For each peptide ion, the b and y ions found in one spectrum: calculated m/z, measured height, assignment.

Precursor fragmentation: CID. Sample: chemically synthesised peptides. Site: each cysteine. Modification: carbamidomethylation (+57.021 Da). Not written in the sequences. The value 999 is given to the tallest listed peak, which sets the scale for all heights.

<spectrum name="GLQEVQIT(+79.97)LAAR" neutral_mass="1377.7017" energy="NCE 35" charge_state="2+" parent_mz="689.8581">
<data>
  <Peak mz="246.16" intensity="639" ion="y2"/>
  <Peak mz="299.17" intensity="170" ion="b3"/>
  <Peak mz="317.19" intensity="779" ion="y3"/>
  <Peak mz="362.69" intensity="20" ion="y6++"/>
  <Peak mz="426.72" intensity="30" ion="y7++"/>
  <Peak mz="428.21" intensity="370" ion="b4"/>
  <Peak mz="430.28" intensity="410" ion="y4"/>
  <Peak mz="476.25" intensity="30" ion="y8++"/>
  <Peak mz="527.28" intensity="869" ion="b5"/>
  <Peak mz="540.78" intensity="50" ion="y9++"/>
  <Peak mz="604.81" intensity="899" ion="y10++"/>
  <Peak mz="611.29" intensity="999" ion="y5"/>
  <Peak mz="655.34" intensity="410" ion="b6"/>
  <Peak mz="661.35" intensity="400" ion="y11++"/>
  <Peak mz="724.38" intensity="649" ion="y6"/>
  <Peak mz="768.43" intensity="829" ion="b7"/>
  <Peak mz="852.43" intensity="490" ion="y7"/>
  <Peak mz="949.44" intensity="20" ion="b8"/>
  <Peak mz="951.50" intensity="509" ion="y8"/>
  <Peak mz="1062.52" intensity="240" ion="b9"/>
  <Peak mz="1080.54" intensity="340" ion="y9"/>
  <Peak mz="1133.56" intensity="410" ion="b10"/>
  <Peak mz="1204.60" intensity="200" ion="b11"/>
  <Peak mz="1208.60" intensity="30" ion="y10"/>
</data>
</spectrum>

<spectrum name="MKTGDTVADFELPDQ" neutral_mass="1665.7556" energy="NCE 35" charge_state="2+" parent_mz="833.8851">
<data>
  <Peak mz="262.10" intensity="20" ion="y2"/>
  <Peak mz="359.16" intensity="519" ion="y3"/>
  <Peak mz="460.21" intensity="20" ion="b9++"/>
  <Peak mz="472.24" intensity="140" ion="y4"/>
  <Peak mz="533.24" intensity="20" ion="b5"/>
  <Peak mz="601.28" intensity="20" ion="y5"/>
  <Peak mz="634.29" intensity="20" ion="b6"/>
  <Peak mz="654.81" intensity="20" ion="b12++"/>
  <Peak mz="733.35" intensity="310" ion="b7"/>
  <Peak mz="748.35" intensity="80" ion="y6"/>
  <Peak mz="760.85" intensity="380" ion="b14++"/>
  <Peak mz="768.36" intensity="20" ion="y14++"/>
  <Peak mz="804.39" intensity="100" ion="b8"/>
  <Peak mz="863.38" intensity="20" ion="y7"/>
  <Peak mz="919.42" intensity="150" ion="b9"/>
  <Peak mz="934.42" intensity="70" ion="y8"/>
  <Peak mz="1033.48" intensity="20" ion="y9"/>
  <Peak mz="1066.49" intensity="110" ion="b10"/>
  <Peak mz="1134.53" intensity="20" ion="y10"/>
  <Peak mz="1195.53" intensity="210" ion="b11"/>
  <Peak mz="1306.58" intensity="10" ion="y12"/>
  <Peak mz="1308.61" intensity="999" ion="b12"/>
  <Peak mz="1407.63" intensity="30" ion="y13"/>
  <Peak mz="1520.69" intensity="100" ion="b14"/>
</data>
</spectrum>

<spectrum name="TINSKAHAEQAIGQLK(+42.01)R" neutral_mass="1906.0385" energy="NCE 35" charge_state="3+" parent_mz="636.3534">
<data>
  <Peak mz="215.14" intensity="60" ion="b2"/>
  <Peak mz="293.69" intensity="50" ion="y4++"/>
  <Peak mz="308.18" intensity="30" ion="b6++"/>
  <Peak mz="322.20" intensity="20" ion="y5++"/>
  <Peak mz="329.18" intensity="90" ion="b3"/>
  <Peak mz="345.22" intensity="70" ion="y2"/>
  <Peak mz="376.71" intensity="40" ion="b7++"/>
  <Peak mz="378.74" intensity="20" ion="y6++"/>
  <Peak mz="412.22" intensity="30" ion="b8++"/>
  <Peak mz="414.26" intensity="80" ion="y7++"/>
  <Peak mz="416.21" intensity="30" ion="b4"/>
  <Peak mz="458.31" intensity="100" ion="y3"/>
  <Peak mz="476.75" intensity="70" ion="b9++"/>
  <Peak mz="478.29" intensity="20" ion="y8++"/>
  <Peak mz="540.78" intensity="160" ion="b10++"/>
  <Peak mz="542.81" intensity="80" ion="y9++"/>
  <Peak mz="544.31" intensity="80" ion="b5"/>
  <Peak mz="576.29" intensity="330" ion="b11++"/>
  <Peak mz="578.33" intensity="80" ion="y10++"/>
  <Peak mz="586.37" intensity="160" ion="y4"/>
  <Peak mz="615.35" intensity="160" ion="b6"/>
  <Peak mz="643.39" intensity="649" ion="y5"/>
  <Peak mz="646.86" intensity="30" ion="y11++"/>
  <Peak mz="661.35" intensity="50" ion="b13++"/>
  <Peak mz="682.38" intensity="80" ion="y12++"/>
  <Peak mz="725.38" intensity="100" ion="b14++"/>
  <Peak mz="746.42" intensity="50" ion="y13++"/>
  <Peak mz="752.40" intensity="70" ion="b7"/>
  <Peak mz="756.47" intensity="370" ion="y6"/>
  <Peak mz="781.92" intensity="100" ion="b15++"/>
  <Peak mz="789.94" intensity="100" ion="y14++"/>
  <Peak mz="823.44" intensity="100" ion="b8"/>
  <Peak mz="827.51" intensity="160" ion="y7"/>
  <Peak mz="846.96" intensity="999" ion="y15++"/>
  <Peak mz="866.97" intensity="130" ion="b16++"/>
  <Peak mz="903.50" intensity="30" ion="y16++"/>
  <Peak mz="952.48" intensity="40" ion="b9"/>
  <Peak mz="955.57" intensity="100" ion="y8"/>
  <Peak mz="1080.54" intensity="20" ion="b10"/>
  <Peak mz="1084.61" intensity="30" ion="y9"/>
  <Peak mz="1151.58" intensity="20" ion="b11"/>
  <Peak mz="1155.65" intensity="20" ion="y10"/>
</data>
</spectrum>

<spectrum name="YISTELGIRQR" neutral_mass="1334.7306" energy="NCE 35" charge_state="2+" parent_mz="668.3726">
<data>
  <Peak mz="277.15" intensity="246" ion="b2"/>
  <Peak mz="303.18" intensity="277" ion="y2"/>
  <Peak mz="315.20" intensity="31" ion="y5++"/>
  <Peak mz="364.19" intensity="123" ion="b3"/>
  <Peak mz="371.74" intensity="999" ion="y6++"/>
  <Peak mz="436.26" intensity="77" ion="y7++"/>
  <Peak mz="459.28" intensity="108" ion="y3"/>
  <Peak mz="465.23" intensity="15" ion="b4"/>
  <Peak mz="486.78" intensity="230" ion="y8++"/>
  <Peak mz="530.30" intensity="553" ion="y9++"/>
  <Peak mz="572.36" intensity="61" ion="y4"/>
  <Peak mz="581.32" intensity="15" ion="b10++"/>
  <Peak mz="586.84" intensity="200" ion="y10++"/>
  <Peak mz="594.28" intensity="184" ion="b5"/>
  <Peak mz="629.38" intensity="323" ion="y5"/>
  <Peak mz="707.36" intensity="46" ion="b6"/>
  <Peak mz="742.47" intensity="430" ion="y6"/>
  <Peak mz="764.38" intensity="31" ion="b7"/>
  <Peak mz="871.51" intensity="77" ion="y7"/>
  <Peak mz="877.47" intensity="31" ion="b8"/>
  <Peak mz="972.56" intensity="61" ion="y8"/>
  <Peak mz="1033.57" intensity="384" ion="b9"/>
  <Peak mz="1059.59" intensity="230" ion="y9"/>
  <Peak mz="1161.63" intensity="476" ion="b10"/>
</data>
</spectrum>

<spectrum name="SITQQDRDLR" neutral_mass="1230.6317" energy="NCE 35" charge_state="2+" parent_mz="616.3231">
<data>
  <Peak mz="288.20" intensity="609" ion="y2"/>
  <Peak mz="403.23" intensity="20" ion="y3"/>
  <Peak mz="472.73" intensity="30" ion="b8++"/>
  <Peak mz="516.27" intensity="20" ion="y8++"/>
  <Peak mz="559.33" intensity="90" ion="y4"/>
  <Peak mz="673.32" intensity="30" ion="b6"/>
  <Peak mz="944.44" intensity="999" ion="b8"/>
  <Peak mz="1057.53" intensity="30" ion="b9"/>
</data>
</spectrum>

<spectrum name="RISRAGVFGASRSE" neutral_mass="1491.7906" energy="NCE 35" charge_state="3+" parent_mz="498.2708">
<data>
  <Peak mz="235.09" intensity="20" ion="y2"/>
  <Peak mz="257.17" intensity="30" ion="b4++"/>
  <Peak mz="303.65" intensity="20" ion="y6++"/>
  <Peak mz="357.22" intensity="30" ion="b3"/>
  <Peak mz="370.73" intensity="20" ion="b7++"/>
  <Peak mz="377.18" intensity="30" ion="y7++"/>
  <Peak mz="426.71" intensity="80" ion="y8++"/>
  <Peak mz="444.26" intensity="30" ion="b8++"/>
  <Peak mz="455.22" intensity="999" ion="y9++"/>
  <Peak mz="472.77" intensity="40" ion="b9++"/>
  <Peak mz="478.23" intensity="80" ion="y4"/>
  <Peak mz="508.29" intensity="50" ion="b10++"/>
  <Peak mz="549.26" intensity="40" ion="y5"/>
  <Peak mz="551.81" intensity="60" ion="b11++"/>
  <Peak mz="606.28" intensity="170" ion="y6"/>
  <Peak mz="612.31" intensity="70" ion="y12++"/>
  <Peak mz="668.85" intensity="60" ion="y13++"/>
  <Peak mz="673.38" intensity="60" ion="b13++"/>
  <Peak mz="753.35" intensity="90" ion="y7"/>
  <Peak mz="980.48" intensity="20" ion="y10"/>
</data>
</spectrum>

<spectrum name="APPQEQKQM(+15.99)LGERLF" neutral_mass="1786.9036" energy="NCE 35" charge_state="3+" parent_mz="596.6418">
<data>
  <Peak mz="505.26" intensity="30" ion="y8++"/>
  <Peak mz="523.25" intensity="20" ion="b5"/>
  <Peak mz="564.31" intensity="40" ion="y4"/>
  <Peak mz="569.31" intensity="40" ion="y9++"/>
  <Peak mz="584.29" intensity="20" ion="b10++"/>
  <Peak mz="621.34" intensity="50" ion="y5"/>
  <Peak mz="633.34" intensity="30" ion="y10++"/>
  <Peak mz="651.31" intensity="10" ion="b6"/>
  <Peak mz="697.86" intensity="40" ion="y11++"/>
  <Peak mz="734.42" intensity="30" ion="y6"/>
  <Peak mz="761.89" intensity="30" ion="y12++"/>
  <Peak mz="779.40" intensity="20" ion="b7"/>
  <Peak mz="810.41" intensity="999" ion="y13++"/>
  <Peak mz="811.92" intensity="190" ion="b14++"/>
</data>
</spectrum>

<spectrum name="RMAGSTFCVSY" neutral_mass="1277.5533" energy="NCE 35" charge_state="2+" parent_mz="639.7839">
<data>
  <Peak mz="182.08" intensity="40" ion="y1"/>
  <Peak mz="269.11" intensity="519" ion="y2"/>
  <Peak mz="288.15" intensity="20" ion="b2"/>
  <Peak mz="359.19" intensity="30" ion="b3"/>
  <Peak mz="368.18" intensity="70" ion="y3"/>
  <Peak mz="416.21" intensity="20" ion="b4"/>
  <Peak mz="456.20" intensity="40" ion="b8++"/>
  <Peak mz="503.24" intensity="80" ion="b5"/>
  <Peak mz="505.73" intensity="280" ion="b9++"/>
  <Peak mz="528.21" intensity="180" ion="y4"/>
  <Peak mz="549.25" intensity="609" ion="b10++"/>
  <Peak mz="604.29" intensity="110" ion="b6"/>
  <Peak mz="675.28" intensity="60" ion="y5"/>
  <Peak mz="751.36" intensity="240" ion="b7"/>
  <Peak mz="776.33" intensity="40" ion="y6"/>
  <Peak mz="863.36" intensity="20" ion="y7"/>
  <Peak mz="911.39" intensity="230" ion="b8"/>
  <Peak mz="920.38" intensity="20" ion="y8"/>
  <Peak mz="991.42" intensity="20" ion="y9"/>
  <Peak mz="1010.45" intensity="999" ion="b9"/>
  <Peak mz="1097.49" intensity="170" ion="b10"/>
</data>
</spectrum>

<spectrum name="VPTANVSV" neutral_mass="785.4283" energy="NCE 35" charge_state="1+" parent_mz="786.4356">
<data>
  <Peak mz="298.18" intensity="20" ion="b3"/>
  <Peak mz="369.21" intensity="60" ion="b4"/>
  <Peak mz="483.26" intensity="420" ion="b5"/>
  <Peak mz="489.27" intensity="20" ion="y5"/>
  <Peak mz="582.32" intensity="999" ion="b6"/>
  <Peak mz="590.31" intensity="30" ion="y6"/>
  <Peak mz="669.36" intensity="270" ion="b7"/>
  <Peak mz="687.37" intensity="220" ion="y7"/>
</data>
</spectrum>

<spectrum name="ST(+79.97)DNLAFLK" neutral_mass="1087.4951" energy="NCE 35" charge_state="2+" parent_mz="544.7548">
<data>
  <Peak mz="260.20" intensity="460" ion="y2"/>
  <Peak mz="269.05" intensity="150" ion="b2"/>
  <Peak mz="353.22" intensity="30" ion="y6++"/>
  <Peak mz="384.08" intensity="60" ion="b3"/>
  <Peak mz="407.27" intensity="999" ion="y3"/>
  <Peak mz="410.73" intensity="30" ion="y7++"/>
  <Peak mz="478.30" intensity="999" ion="y4"/>
  <Peak mz="498.12" intensity="180" ion="b4"/>
  <Peak mz="501.24" intensity="130" ion="y8++"/>
  <Peak mz="591.39" intensity="210" ion="y5"/>
  <Peak mz="611.21" intensity="200" ion="b5"/>
  <Peak mz="682.24" intensity="210" ion="b6"/>
  <Peak mz="705.43" intensity="290" ion="y6"/>
  <Peak mz="820.46" intensity="529" ion="y7"/>
  <Peak mz="829.31" intensity="150" ion="b7"/>
  <Peak mz="942.40" intensity="180" ion="b8"/>
  <Peak mz="1001.47" intensity="30" ion="y8"/>
</data>
</spectrum>

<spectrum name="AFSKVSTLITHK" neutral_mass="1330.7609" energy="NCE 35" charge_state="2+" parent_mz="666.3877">
<data>
  <Peak mz="219.11" intensity="55" ion="b2"/>
  <Peak mz="284.17" intensity="83" ion="y2"/>
  <Peak mz="306.14" intensity="55" ion="b3"/>
  <Peak mz="385.22" intensity="222" ion="y3"/>
  <Peak mz="400.24" intensity="28" ion="y7++"/>
  <Peak mz="417.74" intensity="28" ion="b8++"/>
  <Peak mz="434.24" intensity="111" ion="b4"/>
  <Peak mz="449.77" intensity="55" ion="y8++"/>
  <Peak mz="474.28" intensity="55" ion="b9++"/>
  <Peak mz="498.30" intensity="222" ion="y4"/>
  <Peak mz="513.82" intensity="166" ion="y9++"/>
  <Peak mz="533.31" intensity="416" ion="b5"/>
  <Peak mz="557.33" intensity="611" ion="y10++"/>
  <Peak mz="593.33" intensity="166" ion="b11++"/>
  <Peak mz="611.39" intensity="111" ion="y5"/>
  <Peak mz="620.34" intensity="250" ion="b6"/>
  <Peak mz="630.87" intensity="250" ion="y11++"/>
  <Peak mz="712.44" intensity="139" ion="y6"/>
  <Peak mz="721.39" intensity="28" ion="b7"/>
  <Peak mz="799.47" intensity="999" ion="y7"/>
  <Peak mz="834.47" intensity="166" ion="b8"/>
  <Peak mz="898.54" intensity="721" ion="y8"/>
  <Peak mz="947.56" intensity="222" ion="b9"/>
  <Peak mz="1026.63" intensity="83" ion="y9"/>
  <Peak mz="1048.60" intensity="166" ion="b10"/>
  <Peak mz="1113.66" intensity="83" ion="y10"/>
  <Peak mz="1185.66" intensity="111" ion="b11"/>
</data>
</spectrum>